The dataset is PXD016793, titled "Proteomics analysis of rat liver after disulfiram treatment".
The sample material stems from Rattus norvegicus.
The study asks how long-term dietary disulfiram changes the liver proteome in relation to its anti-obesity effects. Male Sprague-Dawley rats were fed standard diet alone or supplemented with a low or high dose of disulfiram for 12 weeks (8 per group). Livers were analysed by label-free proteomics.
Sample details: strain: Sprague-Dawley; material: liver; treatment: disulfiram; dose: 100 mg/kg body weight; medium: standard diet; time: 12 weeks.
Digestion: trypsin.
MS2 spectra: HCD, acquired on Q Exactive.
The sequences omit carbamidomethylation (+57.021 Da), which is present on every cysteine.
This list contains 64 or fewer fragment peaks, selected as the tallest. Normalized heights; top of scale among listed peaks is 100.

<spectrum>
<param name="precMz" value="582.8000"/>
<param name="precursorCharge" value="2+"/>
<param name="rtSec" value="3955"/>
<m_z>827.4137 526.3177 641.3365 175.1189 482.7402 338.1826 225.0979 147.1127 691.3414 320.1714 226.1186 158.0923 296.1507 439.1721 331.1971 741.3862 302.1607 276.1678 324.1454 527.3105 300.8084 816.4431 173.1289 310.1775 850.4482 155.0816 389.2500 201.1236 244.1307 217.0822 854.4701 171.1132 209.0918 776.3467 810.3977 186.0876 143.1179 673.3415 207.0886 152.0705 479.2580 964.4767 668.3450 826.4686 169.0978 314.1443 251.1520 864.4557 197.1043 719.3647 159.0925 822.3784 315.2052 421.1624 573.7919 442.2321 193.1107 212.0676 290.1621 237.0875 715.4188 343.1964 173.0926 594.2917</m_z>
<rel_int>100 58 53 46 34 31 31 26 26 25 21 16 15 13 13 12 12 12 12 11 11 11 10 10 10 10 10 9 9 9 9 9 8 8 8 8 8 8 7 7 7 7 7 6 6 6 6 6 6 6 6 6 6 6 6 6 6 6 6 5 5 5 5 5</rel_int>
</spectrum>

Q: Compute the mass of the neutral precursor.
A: A neutral mass of 1163.585 Da follows from (m/z − 1.00728) × 2.

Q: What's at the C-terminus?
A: Arginine (R).

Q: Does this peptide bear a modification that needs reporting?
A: None.

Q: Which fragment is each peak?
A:
y1+ +R: 175.1189
y2+ +T: 276.1678
y3+ +I: 389.2500
y5+ +DH: 641.3365
y6+ +W: 827.4137
y7+ +H: 964.4767
y7++: 482.7402
b2+ +LS: 201.1236
b3+ +H: 338.1826
b6+ +WDH: 776.3467
y1-NH3+: 158.0923
y6-NH3+: 810.3977
b3-H2O+: 320.1714
a2+: 173.1289
p-H2O++: 573.7919
internal-SH-CO: 197.1043
internal-SH-H2O: 207.0886
internal-SH: 225.0979
internal-HI: 251.1520
internal-HW-CO: 296.1507
internal-HW: 324.1454
internal-HWD: 439.1721
immonium W: 159.0925

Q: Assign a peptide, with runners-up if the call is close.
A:
#1 LSHWDHITR | almost certain